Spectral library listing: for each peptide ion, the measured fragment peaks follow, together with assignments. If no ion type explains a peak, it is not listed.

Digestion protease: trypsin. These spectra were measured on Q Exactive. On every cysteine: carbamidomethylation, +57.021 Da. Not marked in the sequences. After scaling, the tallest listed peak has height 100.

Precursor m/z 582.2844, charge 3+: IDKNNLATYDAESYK
136.075 100 "immonium Y",
129.102 43 "y1-H2O+",
712.313 42 "y6+",
397.207 38 "y3+",
147.112 28 "y1+",
976.415 27 "y8+",
585.298 25 "b5+",
597.287 24 "y5+",
265.118 24 "int(TY)",
875.376 22 "y7+",
310.176 20 "y2+",
237.123 19 "int(TY-CO)",
130.086 16 "y1-NH3+",
1047.458 16 "y9+",
526.245 14 "y4+",
201.123 13 "a2+",
279.097 12 "int(YD)",
229.092 10 "int(NN)",
557.301 10 "a5+",
380.142 9 "int(TYD)",
508.239 9 "y4-H2O+",
159.076 8 "int(DA-CO)",
342.176 8 "int(NNL)",
316.113 8 "int(DAE)",
187.070 8 "int(DA)"
Probability: 99%

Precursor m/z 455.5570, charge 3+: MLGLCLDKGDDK
217.137 100 "a2+",
129.103 95 "y1-H2O+",
104.053 86 "immonium M",
147.113 63 "y1+",
950.424 60 "y8+",
130.087 43 "y1-NH3+",
790.397 41 "y7+",
262.140 40 "y2+",
1120.534 31 "y10+",
562.284 25 "y5+",
133.043 24 "immonium C(cam)",
677.312 22 "y6+",
331.144 19 "int(GLC)",
434.189 17 "y4+",
475.718 16 "y8++"
Probability: 99%

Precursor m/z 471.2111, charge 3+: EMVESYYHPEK
136.075 100 "immonium Y",
373.207 81 "y3+",
110.071 77 "immonium H",
223.107 34 "int(SY-CO)",
201.123 32 "int(VE-CO)",
147.112 28 "y1+",
102.055 27 "a1+",
492.254 22 "y4-H2O+",
129.102 20 "y1-H2O+",
233.095 19 "a2+",
923.418 19 "y7+",
130.086 18 "y1-NH3+",
227.102 18 "int(PE)",
673.331 17 "y5+",
229.118 16 "int(VE)",
510.265 16 "y4+",
464.191 13 "int(YYH)",
301.128 13 "int(YH)",
104.053 12 "immonium M",
235.120 12 "int(HP)",
276.153 11 "y2+",
1034.452 11 "y8-H2O+",
199.107 10 "int(PE-CO)",
551.221 8 "int(SYYH)",
273.135 8 "int(YH-CO)",
258.144 7 "y2-H2O+",
251.101 6 "int(SY)",
355.195 6 "y3-H2O+"
Probability: 99%